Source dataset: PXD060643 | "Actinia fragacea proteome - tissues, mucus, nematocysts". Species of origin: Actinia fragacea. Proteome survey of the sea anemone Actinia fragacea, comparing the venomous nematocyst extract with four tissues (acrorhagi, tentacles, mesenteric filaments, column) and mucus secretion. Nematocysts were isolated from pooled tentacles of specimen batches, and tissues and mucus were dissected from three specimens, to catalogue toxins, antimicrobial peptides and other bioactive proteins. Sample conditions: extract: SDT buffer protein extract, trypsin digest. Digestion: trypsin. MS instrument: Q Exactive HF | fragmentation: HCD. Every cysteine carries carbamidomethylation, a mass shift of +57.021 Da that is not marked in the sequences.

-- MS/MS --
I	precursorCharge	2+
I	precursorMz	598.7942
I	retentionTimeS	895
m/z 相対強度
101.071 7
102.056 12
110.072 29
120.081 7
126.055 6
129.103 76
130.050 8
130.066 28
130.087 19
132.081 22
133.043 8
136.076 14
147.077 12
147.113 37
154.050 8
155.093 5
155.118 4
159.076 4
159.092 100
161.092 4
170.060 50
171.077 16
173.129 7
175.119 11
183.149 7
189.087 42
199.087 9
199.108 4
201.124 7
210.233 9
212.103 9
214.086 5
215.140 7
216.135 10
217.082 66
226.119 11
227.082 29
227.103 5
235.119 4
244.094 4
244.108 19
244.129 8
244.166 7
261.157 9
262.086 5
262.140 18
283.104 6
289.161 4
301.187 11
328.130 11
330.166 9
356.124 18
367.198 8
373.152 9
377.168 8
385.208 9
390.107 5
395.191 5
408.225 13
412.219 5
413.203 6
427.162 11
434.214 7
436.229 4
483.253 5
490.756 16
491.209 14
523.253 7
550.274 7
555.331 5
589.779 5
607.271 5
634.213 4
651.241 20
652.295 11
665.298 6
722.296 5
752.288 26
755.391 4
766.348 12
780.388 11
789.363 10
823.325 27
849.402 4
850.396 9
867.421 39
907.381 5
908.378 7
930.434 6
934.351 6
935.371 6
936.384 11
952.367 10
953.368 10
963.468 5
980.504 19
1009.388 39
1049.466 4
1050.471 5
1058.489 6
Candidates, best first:
1. SELSKEDFNK [high, 99%]
PTMs: none
Elemental formula: C51H81N13O20
Precursor mass error: +1.5 ppm
Matched intensity: 33%
Protein: Calbindin-32-like isoform X1 (LOC116306424, A0A6P8J2P9)
Residues: 189-198
Precursor neutral mass: 1195.574 Da
Stretches of unproven order: S1-E2
Assigned peaks: 129.10 y1-H2O, 217.08 b2, 189.09 a2, 867.42 y7, 147.11 y1, 130.09 y1-NH3, 980.50 y8, 490.76 y8++, 408.23 y3, 102.06 E immonium, 652.30 y5, 780.39 y6, 789.36 b7, 850.40 y7-NH3, 261.16 y2, 330.17 b3, 244.13 y2-NH3, 120.08 F immonium, 434.21 y7++, 523.25 y4, 1050.47 b9
Likely co-fragmented peptide: WGEATCNDDK, charge 2, m/z 598.24; its peaks: 244.11 b2, 262.14 y2, 373.15 b3, 377.17 y3, 491.21 y4, 651.24 y5, 752.29 y6, 823.33 y7, 952.37 y8, 1009.39 y9